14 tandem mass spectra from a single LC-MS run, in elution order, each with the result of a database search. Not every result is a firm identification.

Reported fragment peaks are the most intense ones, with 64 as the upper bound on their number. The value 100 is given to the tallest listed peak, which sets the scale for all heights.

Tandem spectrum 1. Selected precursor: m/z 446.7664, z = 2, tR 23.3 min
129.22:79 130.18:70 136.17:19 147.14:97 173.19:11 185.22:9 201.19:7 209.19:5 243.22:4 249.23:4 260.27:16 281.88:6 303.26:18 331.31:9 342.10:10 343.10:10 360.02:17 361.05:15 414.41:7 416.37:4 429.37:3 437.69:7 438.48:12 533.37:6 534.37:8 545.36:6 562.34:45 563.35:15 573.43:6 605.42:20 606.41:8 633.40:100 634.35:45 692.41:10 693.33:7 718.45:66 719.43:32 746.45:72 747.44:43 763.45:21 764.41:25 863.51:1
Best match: EAYRLLK (60%); alternatively YRLEALK (15%)
Peaks accounted for (top candidate):
129.22,y1-H2O
136.17,immonium Y
147.14,y1
173.19,a2
201.19,b2
243.22,y2-NH3
260.27,y2
437.69,precursor-H2O++
633.40,b5
634.35,b5 iso1
692.41,y5
746.45,b6
747.44,b6 iso1
763.45,y6

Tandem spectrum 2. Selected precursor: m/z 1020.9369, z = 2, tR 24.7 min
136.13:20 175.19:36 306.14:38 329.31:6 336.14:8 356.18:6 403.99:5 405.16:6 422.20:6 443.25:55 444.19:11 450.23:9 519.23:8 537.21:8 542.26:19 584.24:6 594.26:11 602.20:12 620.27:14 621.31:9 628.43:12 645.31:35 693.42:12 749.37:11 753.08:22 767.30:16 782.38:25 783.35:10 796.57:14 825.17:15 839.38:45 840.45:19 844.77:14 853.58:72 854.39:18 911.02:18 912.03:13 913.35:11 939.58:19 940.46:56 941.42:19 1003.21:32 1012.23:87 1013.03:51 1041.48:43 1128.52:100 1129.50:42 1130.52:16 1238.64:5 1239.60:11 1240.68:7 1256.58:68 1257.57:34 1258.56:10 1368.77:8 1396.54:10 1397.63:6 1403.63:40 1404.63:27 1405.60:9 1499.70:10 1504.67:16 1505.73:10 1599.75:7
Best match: YGDGGSTFQSTTGHCVHMR (90%)
Peaks accounted for:
175.19,y1
306.14,y2
336.14,b3
422.20,a5
443.25,y3
444.19,y3 iso1
450.23,b5
519.23,b6-H2O
537.21,b6
542.26,y4
620.27,b7-H2O
645.31,y5
693.42,y12-H2O++
753.08,y13++
767.30,b8-H2O
782.38,y6
783.35,y6 iso1
796.57,y14++
825.17,y15++
839.38,y7
840.45,y7 iso1
853.58,y16++
911.02,y17++
913.35,b9
939.58,y18++
940.46,y8
941.42,y8 iso1
1012.23,precursor-H2O++
1041.48,y9
1128.52,y10
1129.50,y10 iso1
1238.64,y11-H2O
1239.60,y11-NH3
1240.68,y11-NH3 iso1
1256.58,y11
1257.57,y11 iso1
1396.54,b14
1397.63,b14 iso1
1403.63,y12
1404.63,y12 iso1
1499.70,b15
1504.67,y13
1505.73,y13 iso1

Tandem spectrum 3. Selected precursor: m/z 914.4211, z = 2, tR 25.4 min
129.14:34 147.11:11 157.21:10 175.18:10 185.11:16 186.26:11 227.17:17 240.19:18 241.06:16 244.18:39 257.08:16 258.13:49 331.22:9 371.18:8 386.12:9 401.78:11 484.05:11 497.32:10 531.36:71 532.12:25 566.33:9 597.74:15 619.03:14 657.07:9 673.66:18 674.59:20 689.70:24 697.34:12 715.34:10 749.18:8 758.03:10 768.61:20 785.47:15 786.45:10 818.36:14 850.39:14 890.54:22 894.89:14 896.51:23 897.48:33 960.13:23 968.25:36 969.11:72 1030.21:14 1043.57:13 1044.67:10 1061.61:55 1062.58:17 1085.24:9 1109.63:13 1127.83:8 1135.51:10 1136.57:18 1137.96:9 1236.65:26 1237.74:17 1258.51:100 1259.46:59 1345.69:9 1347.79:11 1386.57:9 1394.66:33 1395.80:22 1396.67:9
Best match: ALEQKPDDAQYYCQR (90%)
Peaks accounted for:
175.18,y1
185.11,b2
758.03,y12++
897.48,b8
968.25,b9
1258.51,y10
1386.57,y11

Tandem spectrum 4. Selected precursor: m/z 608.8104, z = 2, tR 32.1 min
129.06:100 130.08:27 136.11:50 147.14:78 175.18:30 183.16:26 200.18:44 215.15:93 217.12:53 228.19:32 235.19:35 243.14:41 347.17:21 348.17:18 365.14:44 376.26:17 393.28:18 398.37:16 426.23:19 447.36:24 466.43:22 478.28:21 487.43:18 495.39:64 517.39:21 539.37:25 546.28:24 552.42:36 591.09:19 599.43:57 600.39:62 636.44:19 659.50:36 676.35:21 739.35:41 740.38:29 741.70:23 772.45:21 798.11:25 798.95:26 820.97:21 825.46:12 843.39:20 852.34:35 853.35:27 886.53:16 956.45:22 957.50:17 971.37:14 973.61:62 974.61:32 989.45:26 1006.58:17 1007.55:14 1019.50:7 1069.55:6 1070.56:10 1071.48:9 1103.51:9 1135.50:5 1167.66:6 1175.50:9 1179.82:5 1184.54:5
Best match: LNHLCGADFVK (90%)
Peaks accounted for:
129.06,y1-H2O
147.14,y1
200.18,a2
228.19,b2
347.17,b3-H2O
365.14,b3
376.26,y3-NH3
393.28,y3
478.28,b4
495.39,y9++
552.42,y10++
599.43,precursor-H2O++
636.44,y6
739.35,y7
852.34,y8
971.37,b9
989.45,y9
1070.56,b10
1103.51,y10

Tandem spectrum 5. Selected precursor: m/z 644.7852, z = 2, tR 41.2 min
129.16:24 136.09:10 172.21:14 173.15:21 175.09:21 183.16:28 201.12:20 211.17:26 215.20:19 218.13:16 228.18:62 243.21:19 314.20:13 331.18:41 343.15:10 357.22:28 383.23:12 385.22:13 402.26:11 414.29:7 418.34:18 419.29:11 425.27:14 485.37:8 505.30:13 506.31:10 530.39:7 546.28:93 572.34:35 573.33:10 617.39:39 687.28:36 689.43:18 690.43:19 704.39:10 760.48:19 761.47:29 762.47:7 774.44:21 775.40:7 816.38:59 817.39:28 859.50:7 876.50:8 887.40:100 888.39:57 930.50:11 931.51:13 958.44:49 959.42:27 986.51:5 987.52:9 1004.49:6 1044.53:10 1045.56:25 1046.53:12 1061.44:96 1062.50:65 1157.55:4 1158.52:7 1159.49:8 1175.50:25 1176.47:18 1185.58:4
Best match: LNCAAEDFYSR (90%)
Peaks accounted for:
136.09,immonium Y
175.09,y1
211.17,b2-NH3
228.18,b2
314.20,b3-NH3
331.18,b3
385.22,b4-NH3
402.26,b4
425.27,y3
572.34,y4
573.33,y4 iso1
687.28,y5
816.38,y6
817.39,y6 iso1
887.40,y7
888.39,y7 iso1
958.44,y8
959.42,y8 iso1
1061.44,y9
1062.50,y9 iso1
1157.55,y10-H2O
1158.52,y10-NH3
1175.50,y10
1176.47,y10 iso1

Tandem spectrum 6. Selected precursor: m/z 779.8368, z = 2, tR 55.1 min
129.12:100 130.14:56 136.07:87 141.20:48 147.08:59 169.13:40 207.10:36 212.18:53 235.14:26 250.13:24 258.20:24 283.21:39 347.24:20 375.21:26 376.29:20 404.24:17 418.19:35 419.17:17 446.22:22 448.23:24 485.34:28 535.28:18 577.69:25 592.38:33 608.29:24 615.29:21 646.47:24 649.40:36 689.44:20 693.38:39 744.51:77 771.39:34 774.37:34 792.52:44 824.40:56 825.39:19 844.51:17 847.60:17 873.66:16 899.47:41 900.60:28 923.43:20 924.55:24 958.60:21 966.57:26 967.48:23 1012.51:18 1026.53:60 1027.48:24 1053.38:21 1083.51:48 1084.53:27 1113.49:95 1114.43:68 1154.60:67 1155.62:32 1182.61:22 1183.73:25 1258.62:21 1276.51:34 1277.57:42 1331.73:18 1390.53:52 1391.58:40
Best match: APNYSCVMTGSWDK (90%)
Peaks accounted for:
129.12,y1-H2O
136.07,immonium Y
141.20,a2
147.08,y1
169.13,b2
283.21,b3
418.19,a4
446.22,b4
448.23,y3
535.28,y4
592.38,y5
608.29,a6
693.38,y6
744.51,y13++
824.40,y7
825.39,y7 iso1
923.43,y8
967.48,b9
1026.53,y9
1027.48,y9 iso1
1113.49,y10
1114.43,y10 iso1
1258.62,y11-H2O
1276.51,y11
1390.53,y12
1391.58,y12 iso1

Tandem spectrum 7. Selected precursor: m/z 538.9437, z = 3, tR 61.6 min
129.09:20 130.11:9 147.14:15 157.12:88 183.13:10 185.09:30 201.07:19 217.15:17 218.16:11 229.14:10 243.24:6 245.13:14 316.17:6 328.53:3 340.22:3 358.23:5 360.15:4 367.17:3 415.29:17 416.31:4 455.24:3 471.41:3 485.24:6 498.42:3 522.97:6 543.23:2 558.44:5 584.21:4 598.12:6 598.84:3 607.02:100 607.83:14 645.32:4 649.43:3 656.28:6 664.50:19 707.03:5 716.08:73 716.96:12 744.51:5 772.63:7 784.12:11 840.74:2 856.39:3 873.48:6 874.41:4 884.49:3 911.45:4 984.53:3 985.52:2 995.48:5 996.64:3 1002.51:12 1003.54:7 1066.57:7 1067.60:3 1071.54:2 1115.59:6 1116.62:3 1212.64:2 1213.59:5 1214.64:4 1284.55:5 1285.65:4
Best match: ALCDPLEEVREAAAK (90%)
Peaks accounted for:
129.09,y1-H2O
147.14,y1
157.12,a2
185.09,b2
201.07,y2-NH3
218.16,y2
245.13,y5++
360.15,y4
558.44,y10++
607.02,y11++
645.32,y6
664.50,y12++
716.08,y13++
744.51,y7
772.63,y14++
873.48,y8
874.41,y8 iso1
984.53,y9-H2O
1002.51,y9
1003.54,y9 iso1
1115.59,y10
1116.62,y10 iso1
1212.64,y11

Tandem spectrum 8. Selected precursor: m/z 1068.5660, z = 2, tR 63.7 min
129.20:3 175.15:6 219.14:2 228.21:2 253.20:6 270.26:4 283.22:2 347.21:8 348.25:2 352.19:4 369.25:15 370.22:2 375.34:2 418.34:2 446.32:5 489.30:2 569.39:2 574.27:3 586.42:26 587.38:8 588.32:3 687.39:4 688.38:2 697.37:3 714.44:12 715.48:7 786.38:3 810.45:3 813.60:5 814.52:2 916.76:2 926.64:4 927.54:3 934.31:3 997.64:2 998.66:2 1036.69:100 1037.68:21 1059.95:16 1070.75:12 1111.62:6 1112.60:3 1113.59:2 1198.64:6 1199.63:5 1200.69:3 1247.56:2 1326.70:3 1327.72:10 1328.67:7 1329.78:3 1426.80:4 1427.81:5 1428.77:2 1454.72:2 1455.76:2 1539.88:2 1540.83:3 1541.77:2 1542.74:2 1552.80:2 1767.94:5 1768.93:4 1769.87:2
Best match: IRPLNSEGTLNLLNCEPPR (90%)
Peaks accounted for:
175.15,y1
253.20,b2-NH3
270.26,b2
352.19,y3-NH3
369.25,y3
370.22,y3 iso1
697.37,y6-H2O
1326.70,y12
1767.94,b16
1768.93,b16 iso1

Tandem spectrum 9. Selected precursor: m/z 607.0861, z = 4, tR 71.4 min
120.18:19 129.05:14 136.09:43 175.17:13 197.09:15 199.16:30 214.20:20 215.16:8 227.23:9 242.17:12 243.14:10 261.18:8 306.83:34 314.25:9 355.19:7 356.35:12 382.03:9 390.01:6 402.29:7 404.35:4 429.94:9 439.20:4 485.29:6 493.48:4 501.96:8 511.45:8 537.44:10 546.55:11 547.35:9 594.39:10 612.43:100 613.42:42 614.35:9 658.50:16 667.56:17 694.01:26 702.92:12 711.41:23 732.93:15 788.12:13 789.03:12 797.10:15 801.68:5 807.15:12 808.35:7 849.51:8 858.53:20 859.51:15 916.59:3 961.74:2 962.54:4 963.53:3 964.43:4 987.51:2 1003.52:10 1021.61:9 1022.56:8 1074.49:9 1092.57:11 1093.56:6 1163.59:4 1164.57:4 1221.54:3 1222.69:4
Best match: QISQEHTPVALEAYFVPLVKR (99%)
Mass error: -0.5 ppm
Peaks accounted for:
120.18,immonium F
136.09,immonium Y
175.17,y1
214.20,a2
242.17,b2
306.83,y5++
356.35,y6++
402.29,y3
429.94,y7++
439.20,b4-H2O
511.45,y8++
537.44,b10-H2O++
546.55,b10++
612.43,y5
613.42,y5 iso1
658.50,b12-H2O++
667.56,b12++
694.01,b13-H2O++ or y18-H2O+++
702.92,b13++
711.41,y6
801.68,y14++
858.53,y7
1021.61,y8
1092.57,y9 or y19++

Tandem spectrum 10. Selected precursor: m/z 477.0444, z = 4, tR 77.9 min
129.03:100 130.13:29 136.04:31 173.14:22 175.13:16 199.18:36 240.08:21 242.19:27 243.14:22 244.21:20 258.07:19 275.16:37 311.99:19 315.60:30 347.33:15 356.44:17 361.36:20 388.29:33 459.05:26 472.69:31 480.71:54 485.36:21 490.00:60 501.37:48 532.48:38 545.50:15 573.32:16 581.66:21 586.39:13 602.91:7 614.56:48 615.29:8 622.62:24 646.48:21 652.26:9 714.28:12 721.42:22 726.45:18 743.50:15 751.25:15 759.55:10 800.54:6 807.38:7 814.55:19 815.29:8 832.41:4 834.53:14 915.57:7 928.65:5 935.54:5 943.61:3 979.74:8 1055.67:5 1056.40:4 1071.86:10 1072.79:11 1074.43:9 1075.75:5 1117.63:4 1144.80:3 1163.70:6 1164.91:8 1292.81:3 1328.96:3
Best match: KDGALHVIGSLAEILLKK (99%)
Mass error: +1.4 ppm
Peaks accounted for:
275.16,y2
311.99,b6++
361.36,b7++
388.29,y3
472.69,precursor-H2O++++
485.36,b5
490.00,b10++
501.37,y4
573.32,b12-NH3++ or b12-H2O++
614.56,y5
646.48,b13++
721.42,b7
726.45,y6-NH3
743.50,y6
759.55,b15++
814.55,y7
834.53,b8
1071.86,y10
1144.80,b12-H2O

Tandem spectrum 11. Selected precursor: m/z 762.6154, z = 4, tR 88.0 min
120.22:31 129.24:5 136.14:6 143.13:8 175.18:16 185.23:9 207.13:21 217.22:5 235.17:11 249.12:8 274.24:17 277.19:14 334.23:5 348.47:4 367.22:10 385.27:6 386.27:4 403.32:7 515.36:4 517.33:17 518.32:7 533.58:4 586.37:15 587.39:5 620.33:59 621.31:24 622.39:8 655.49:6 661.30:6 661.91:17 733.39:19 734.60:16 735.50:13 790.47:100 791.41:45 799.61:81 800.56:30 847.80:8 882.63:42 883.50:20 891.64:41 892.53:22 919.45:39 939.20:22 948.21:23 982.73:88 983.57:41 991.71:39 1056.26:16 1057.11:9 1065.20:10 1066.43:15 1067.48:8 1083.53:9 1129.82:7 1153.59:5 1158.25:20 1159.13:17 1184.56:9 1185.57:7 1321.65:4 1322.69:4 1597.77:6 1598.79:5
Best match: AYYRGDIMITHFEPSISFEGLCNEVR (90%)
Peaks accounted for:
120.22,immonium F
136.14,immonium Y
175.18,y1
207.13,a2
217.22,b2-H2O
235.17,b2
274.24,y2
367.22,y6++
385.27,y3-H2O
403.32,y3
517.33,y4
518.32,y4 iso1
620.33,y5
621.31,y5 iso1
733.39,y6
790.47,y7
791.41,y7 iso1
799.61,b13++
847.80,b14++
882.63,b23+++ or b15-H2O++
891.64,b15++
919.45,y8
939.20,b16-H2O++
948.21,b16++
982.73,b17-H2O++ or y17++
991.71,b17++
1056.26,b18-H2O++
1065.20,b18++
1066.43,y9
1067.48,y9 iso1
1083.53,b9
1129.82,b19++
1153.59,y10
1158.25,b20++
1184.56,b10
1185.57,b10 iso1
1321.65,b11
1322.69,b11 iso1
1597.77,b13
1598.79,b13 iso1

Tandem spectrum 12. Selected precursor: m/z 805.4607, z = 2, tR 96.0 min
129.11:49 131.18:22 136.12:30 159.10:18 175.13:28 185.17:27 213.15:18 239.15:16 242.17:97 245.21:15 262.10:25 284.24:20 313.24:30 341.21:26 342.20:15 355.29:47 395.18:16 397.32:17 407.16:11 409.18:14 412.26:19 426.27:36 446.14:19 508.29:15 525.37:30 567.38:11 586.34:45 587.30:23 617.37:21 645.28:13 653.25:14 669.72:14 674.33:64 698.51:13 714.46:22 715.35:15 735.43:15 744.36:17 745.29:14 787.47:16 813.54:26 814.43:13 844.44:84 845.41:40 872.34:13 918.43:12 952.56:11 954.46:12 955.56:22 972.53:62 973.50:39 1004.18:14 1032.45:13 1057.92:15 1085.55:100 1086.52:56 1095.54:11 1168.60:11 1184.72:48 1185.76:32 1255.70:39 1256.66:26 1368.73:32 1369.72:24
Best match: LQLAVLQGLGPLCER (90%)
Peaks accounted for:
175.13,y1
242.17,b2
355.29,b3
407.16,y3
409.18,b4-NH3
426.27,b4
508.29,b5-NH3
525.37,b5
617.37,y5
674.33,y6
787.47,y7
844.44,y8
845.41,y8 iso1
954.46,y9-H2O
972.53,y9
973.50,y9 iso1
1085.55,y10
1086.52,y10 iso1
1184.72,y11
1185.76,y11 iso1
1255.70,y12
1256.66,y12 iso1
1368.73,y13
1369.72,y13 iso1

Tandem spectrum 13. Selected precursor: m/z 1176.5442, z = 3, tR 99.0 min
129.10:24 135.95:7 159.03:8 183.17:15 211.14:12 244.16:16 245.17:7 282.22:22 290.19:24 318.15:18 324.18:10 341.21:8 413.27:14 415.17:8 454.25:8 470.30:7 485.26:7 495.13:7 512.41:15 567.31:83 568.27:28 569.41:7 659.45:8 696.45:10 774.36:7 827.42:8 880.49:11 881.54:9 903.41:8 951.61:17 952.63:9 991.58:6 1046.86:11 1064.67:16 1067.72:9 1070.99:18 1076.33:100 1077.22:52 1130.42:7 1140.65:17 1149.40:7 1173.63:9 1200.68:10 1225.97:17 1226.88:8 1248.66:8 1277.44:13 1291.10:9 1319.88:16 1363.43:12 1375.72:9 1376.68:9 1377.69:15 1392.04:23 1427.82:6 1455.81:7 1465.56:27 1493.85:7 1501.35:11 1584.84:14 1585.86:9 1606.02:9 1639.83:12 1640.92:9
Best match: MWPLAFGSGMGLGMAYSNCQHDFQAPYLLHGK (90%)
Peaks accounted for:
129.10,y1-H2O
135.95,immonium Y
159.03,immonium W
290.19,a2
318.15,b2
324.18,y3-NH3
341.21,y3
415.17,b3
454.25,y4
567.31,y5
568.27,y5 iso1
827.42,y7
880.49,y8-H2O or y24+++
1046.86,y18++
1070.99,y30+++
1140.65,y20++
1173.63,y10
1225.97,y22++
1248.66,b12
1291.10,y23++
1319.88,y24++
1363.43,y25++
1392.04,y26++
1465.56,y27++
1606.02,y30++
1639.83,y14-NH3
1640.92,y14-NH3 iso1

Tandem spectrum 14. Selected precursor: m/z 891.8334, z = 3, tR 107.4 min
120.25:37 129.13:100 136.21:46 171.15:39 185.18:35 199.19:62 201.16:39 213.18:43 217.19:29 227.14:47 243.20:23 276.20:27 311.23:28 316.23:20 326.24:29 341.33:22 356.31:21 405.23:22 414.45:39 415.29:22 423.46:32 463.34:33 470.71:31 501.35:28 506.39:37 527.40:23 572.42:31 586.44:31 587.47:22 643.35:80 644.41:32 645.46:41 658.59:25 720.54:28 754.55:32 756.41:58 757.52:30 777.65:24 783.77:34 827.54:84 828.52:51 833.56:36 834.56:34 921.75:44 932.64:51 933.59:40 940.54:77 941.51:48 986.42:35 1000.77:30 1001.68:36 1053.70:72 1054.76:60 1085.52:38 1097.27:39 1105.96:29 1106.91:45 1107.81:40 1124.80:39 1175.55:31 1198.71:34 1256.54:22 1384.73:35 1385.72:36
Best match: VLLHSLGLVGNSVCDILLALHTETR (90%)
Peaks accounted for:
185.18,a2
213.18,b2
276.20,y2
326.24,b3
405.23,y3
414.45,y7++
463.34,b4
506.39,y4
527.40,y9++
643.35,y5
644.41,y5 iso1
645.46,b13++ or b6-H2O
720.54,b7
754.55,b15++
756.41,y6
757.52,y6 iso1
777.65,y14-NH3++ or y22-H2O+++
783.77,y22+++
827.54,y7
828.52,y7 iso1
833.56,b8
932.64,b9
940.54,y8
941.51,y8 iso1
1053.70,y9
1054.76,y9 iso1
1105.96,y21++
1384.73,y12
1385.72,y12 iso1

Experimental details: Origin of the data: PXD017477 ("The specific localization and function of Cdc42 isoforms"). The sample was sourced from Homo sapiens. GFP-Trap pull-down from transfected HEK cell lysates, on-bead trypsin/LysC digestion, C18 StageTip desalting; nanoLC C18 50 cm, 100 min gradient, Orbitrap Fusion with HCD and ion-trap MS/MS; Sequest HT/Proteome Discoverer search results (.msf). Proteins were proteolysed with trypsin. Acquisition: HCD on Orbitrap Fusion. Fragments were measured at unit resolution, so match them within 0.5 m/z.